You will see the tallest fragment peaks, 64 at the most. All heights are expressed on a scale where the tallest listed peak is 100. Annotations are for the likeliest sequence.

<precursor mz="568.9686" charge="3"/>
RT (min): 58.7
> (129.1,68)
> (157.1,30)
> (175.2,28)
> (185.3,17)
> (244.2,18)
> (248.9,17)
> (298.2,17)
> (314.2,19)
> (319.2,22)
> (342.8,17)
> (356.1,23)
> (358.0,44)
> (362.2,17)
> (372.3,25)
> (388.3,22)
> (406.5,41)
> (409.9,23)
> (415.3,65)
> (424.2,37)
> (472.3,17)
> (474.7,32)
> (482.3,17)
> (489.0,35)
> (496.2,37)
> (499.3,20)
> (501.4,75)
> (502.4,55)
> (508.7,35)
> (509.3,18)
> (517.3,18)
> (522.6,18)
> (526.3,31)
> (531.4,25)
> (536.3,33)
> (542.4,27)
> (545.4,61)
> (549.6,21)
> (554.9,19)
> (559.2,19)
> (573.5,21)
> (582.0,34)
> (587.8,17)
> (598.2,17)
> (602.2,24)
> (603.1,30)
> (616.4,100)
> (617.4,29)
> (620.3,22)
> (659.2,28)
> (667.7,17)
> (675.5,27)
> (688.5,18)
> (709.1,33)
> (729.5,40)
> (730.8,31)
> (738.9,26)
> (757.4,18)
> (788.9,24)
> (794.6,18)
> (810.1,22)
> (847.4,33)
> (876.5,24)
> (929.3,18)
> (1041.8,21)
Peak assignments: 129.1 -> b2; 175.2 -> y1; 244.2 -> b3; 372.3 -> b4; 388.3 -> y3; 406.5 -> b8-H2O²⁺; 415.3 -> b8²⁺; 489.0 -> b9²⁺; 501.4 -> y4; 526.3 -> y13³⁺; 545.4 -> b10²⁺; 603.1 -> y10²⁺ or b11²⁺; 616.4 -> y5; 617.4 -> y5+i; 667.7 -> y11²⁺; 709.1 -> b13²⁺; 729.5 -> y6; 788.9 -> y13²⁺; 876.5 -> y7
Top candidate: GADKEAKEFLDLVNR 99%
Chemical formula: C74H121N21O25; Precursor error: -0.2 ppm; Intensity explained: 41%; Backbone bonds with an ion: 10 of 14; Measured neutral mass: 1703.884 Da

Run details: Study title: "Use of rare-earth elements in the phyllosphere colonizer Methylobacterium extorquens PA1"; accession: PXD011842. Organism of origin: Methylorubrum extorquens PA1. Conditions of this sample: strain: PA1; material: bacterial cells. Digestion of the proteins employed trypsin. The measurements used Orbitrap Fusion as the mass spectrometer and HCD for fragmentation. Fragment masses are of low resolution, good to about 0.5 m/z.